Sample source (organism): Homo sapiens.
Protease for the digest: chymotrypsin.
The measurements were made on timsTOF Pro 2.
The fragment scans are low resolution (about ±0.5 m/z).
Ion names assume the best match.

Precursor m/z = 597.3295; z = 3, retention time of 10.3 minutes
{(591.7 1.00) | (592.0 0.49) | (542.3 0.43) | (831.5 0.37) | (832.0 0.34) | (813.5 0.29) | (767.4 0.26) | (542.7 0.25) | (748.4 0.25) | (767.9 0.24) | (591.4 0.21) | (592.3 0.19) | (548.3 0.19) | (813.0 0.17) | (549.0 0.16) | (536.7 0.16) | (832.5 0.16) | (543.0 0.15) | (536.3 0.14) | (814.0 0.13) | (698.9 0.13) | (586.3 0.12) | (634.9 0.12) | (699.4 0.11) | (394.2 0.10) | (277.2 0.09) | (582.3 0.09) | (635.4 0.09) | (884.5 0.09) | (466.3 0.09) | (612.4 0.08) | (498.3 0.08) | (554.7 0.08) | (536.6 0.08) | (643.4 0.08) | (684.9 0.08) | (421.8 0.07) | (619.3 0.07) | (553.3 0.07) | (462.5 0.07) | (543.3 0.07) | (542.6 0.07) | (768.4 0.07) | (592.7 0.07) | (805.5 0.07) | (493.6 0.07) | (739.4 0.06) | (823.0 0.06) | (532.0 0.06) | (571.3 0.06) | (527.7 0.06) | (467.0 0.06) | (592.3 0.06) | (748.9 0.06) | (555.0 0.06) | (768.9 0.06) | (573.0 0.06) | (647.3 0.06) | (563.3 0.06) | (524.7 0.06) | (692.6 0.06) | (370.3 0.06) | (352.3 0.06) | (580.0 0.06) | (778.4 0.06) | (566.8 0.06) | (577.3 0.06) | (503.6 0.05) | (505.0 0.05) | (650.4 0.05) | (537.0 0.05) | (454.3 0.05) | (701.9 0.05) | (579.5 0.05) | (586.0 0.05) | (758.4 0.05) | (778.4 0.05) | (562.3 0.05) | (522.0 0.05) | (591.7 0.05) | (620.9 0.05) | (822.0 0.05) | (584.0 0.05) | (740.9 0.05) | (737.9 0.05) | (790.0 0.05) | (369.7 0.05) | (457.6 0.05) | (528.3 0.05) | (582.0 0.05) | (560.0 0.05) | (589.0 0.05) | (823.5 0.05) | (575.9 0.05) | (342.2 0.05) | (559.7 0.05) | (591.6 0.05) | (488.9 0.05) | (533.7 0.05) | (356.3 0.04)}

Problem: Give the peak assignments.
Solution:
591.7 → p-H2O+++
542.3 → b13+++
831.5 → y13++
767.4 → y12++
748.4 → b12++
813.0 → b13++
698.9 → b11++
634.9 → b10++
394.2 → y3
277.2 → y2-H2O
582.3 → y9++
884.5 → b7
498.3 → b4
370.3 → b3
778.4 → y6
650.4 → y5

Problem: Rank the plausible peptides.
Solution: KKLQEQEKQQKVEF, almost certain

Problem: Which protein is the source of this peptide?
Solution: Sperm-associated antigen 7 (SPAG7, O75391), residues 35 to 48.

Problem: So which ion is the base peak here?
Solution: m/z 591.7 is assigned as p-H2O+++, that is, the whole peptide after loss of water.

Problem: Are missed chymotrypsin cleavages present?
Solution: Yes, 1: after L3.